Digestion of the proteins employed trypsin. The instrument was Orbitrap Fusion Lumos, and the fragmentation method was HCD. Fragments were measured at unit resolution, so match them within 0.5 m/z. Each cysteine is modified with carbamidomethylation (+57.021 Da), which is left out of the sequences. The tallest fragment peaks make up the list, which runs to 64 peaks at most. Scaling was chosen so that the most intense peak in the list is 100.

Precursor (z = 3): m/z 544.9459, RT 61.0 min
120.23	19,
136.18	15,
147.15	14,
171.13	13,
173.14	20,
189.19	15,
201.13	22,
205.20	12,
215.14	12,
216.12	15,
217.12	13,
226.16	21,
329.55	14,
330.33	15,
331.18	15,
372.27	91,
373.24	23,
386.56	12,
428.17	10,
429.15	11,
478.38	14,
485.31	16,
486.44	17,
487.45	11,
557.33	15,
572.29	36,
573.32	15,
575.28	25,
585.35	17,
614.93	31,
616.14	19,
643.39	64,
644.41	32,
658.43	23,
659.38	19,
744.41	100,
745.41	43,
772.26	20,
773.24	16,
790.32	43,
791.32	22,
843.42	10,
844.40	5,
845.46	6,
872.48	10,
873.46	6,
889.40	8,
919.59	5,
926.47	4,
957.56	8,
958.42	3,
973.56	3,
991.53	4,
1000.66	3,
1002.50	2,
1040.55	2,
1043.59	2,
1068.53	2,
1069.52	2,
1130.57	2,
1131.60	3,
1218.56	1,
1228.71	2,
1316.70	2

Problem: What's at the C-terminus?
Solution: K, that is, lysine.

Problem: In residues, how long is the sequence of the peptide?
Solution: The peptide has 15 residues.

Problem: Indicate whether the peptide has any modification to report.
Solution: Nope.

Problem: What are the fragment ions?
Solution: 744.41 (y7), 372.27 (y3), 643.39 (y6), 745.41 (y7 13C), 790.32 (b7), 572.29 (y5), 644.41 (y6 13C), 575.28 (b5), 373.24 (y3 13C), 791.32 (b7 13C), 120.23 (F immonium), 485.31 (y4), 216.12 (b2), 573.32 (y5 13C), 557.33 (b5-H2O), 147.15 (y1), 843.42 (y8), 428.17 (b4), 957.56 (y9), 889.40 (b8), 844.40 (y8 13C), 1131.60 (b11-NH3), 973.56 (b9-NH3), 958.42 (y9 13C)

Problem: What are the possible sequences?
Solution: QSDPFTNVTASLPQK
Match probability: 0.99

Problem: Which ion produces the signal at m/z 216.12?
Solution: m/z 216.12 is labelled b2, which refers to the first 2 residues (QS), charge 1+.

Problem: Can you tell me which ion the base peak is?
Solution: The ion y7 accounts for m/z 744.41: the last 7 residues (TASLPQK), charge 1+.

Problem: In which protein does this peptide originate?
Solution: Rab11 family-interacting protein 2 (Rab11fip2, G3XA57), residues 300 to 314.

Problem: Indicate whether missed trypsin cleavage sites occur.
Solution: The peptide contains none.